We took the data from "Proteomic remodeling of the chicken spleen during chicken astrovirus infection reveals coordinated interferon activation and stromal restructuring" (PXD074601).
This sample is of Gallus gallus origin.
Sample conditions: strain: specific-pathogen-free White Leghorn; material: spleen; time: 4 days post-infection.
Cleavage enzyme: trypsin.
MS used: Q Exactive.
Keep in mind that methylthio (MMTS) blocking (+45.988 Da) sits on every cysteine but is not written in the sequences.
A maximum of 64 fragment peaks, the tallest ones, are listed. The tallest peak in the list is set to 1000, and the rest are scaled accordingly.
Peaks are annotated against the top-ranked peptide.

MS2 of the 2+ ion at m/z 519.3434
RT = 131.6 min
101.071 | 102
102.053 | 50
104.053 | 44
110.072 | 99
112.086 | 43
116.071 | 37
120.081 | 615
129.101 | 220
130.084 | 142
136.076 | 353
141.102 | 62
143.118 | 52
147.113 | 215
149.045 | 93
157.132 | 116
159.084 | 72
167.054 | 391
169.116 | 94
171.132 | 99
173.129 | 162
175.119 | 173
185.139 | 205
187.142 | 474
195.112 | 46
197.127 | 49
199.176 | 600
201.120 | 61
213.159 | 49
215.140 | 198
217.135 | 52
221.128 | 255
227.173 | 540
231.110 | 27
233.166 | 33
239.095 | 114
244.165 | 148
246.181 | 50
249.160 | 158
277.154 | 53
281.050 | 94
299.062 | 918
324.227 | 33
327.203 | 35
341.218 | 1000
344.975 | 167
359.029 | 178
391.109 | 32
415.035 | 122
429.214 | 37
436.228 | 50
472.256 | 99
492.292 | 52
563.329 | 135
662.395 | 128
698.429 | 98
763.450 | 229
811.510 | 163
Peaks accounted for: 104.05 imm(M), 129.10 y1-H2O+, 130.08 y1-NH3+, 147.11 y1+, 227.17 b2+, 244.17 y2+, 341.22 y3+, 472.26 y4+, 698.43 y6+, 811.51 y7+
First choice: ILLLLMPPK, confident
Molecular formula: C51H92N10O10S
Precursor mass error: +0.4 ppm
Intensity explained: 27%
Bonds covered: 6 of 8
Residues whose order the peaks leave open: none